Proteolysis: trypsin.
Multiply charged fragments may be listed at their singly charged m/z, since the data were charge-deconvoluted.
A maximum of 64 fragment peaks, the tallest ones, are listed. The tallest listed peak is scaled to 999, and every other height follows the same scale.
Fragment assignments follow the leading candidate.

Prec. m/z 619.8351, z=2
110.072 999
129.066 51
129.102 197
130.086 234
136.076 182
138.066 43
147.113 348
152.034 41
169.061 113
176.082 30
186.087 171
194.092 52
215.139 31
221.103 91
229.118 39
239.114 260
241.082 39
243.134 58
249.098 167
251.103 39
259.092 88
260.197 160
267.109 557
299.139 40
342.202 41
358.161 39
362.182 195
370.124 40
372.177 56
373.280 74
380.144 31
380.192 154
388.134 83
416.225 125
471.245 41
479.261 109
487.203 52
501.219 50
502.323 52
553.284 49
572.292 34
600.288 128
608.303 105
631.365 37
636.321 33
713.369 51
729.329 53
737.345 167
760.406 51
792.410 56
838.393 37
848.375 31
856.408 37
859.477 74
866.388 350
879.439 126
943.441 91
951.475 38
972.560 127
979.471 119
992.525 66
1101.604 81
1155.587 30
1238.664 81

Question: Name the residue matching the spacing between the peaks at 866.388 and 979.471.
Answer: The step is 113.083; leucine or isoleucine (L/I) has residue mass 113.084 and matches it.

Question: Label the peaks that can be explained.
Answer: 110.072 [imm. H], 267.109 [b2], 866.388 [b7], 147.113 [y1], 239.114 [a2], 130.086 [y1-17], 129.102 [y1-18], 362.182 [b3-18], 737.345 [b6], 249.098 [b2-18], 260.197 [y2], 380.192 [b3], 972.560 [y8], 979.471 [b8], 479.261 [b4], 608.303 [b5], 259.092 [internal-EE], 388.134 [internal-EEE], 1101.604 [y9], 1238.664 [precursor], 859.477 [y7], 373.280 [y3], 243.134 [internal-EI], 372.177 [internal-EEL], 487.203 [internal-VEEE], 502.323 [y4], 760.406 [y6], 501.219 [internal-EEEL], 471.245 [internal-EIVE], 342.202 [internal-EIV], 370.124 [internal-EEE-18], 358.161 [internal-VEE], 241.082 [internal-EE-18], 229.118 [internal-VE], 951.475 [a8], 631.365 [y5], 838.393 [a7], 215.139 [internal-EI-28], 848.375 [b7-18]

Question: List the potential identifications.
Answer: HEIVEEELIK [very high]

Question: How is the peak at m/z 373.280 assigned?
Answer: The peak at m/z 373.280 is y3: the last 3 residues (LIK), charge 1+.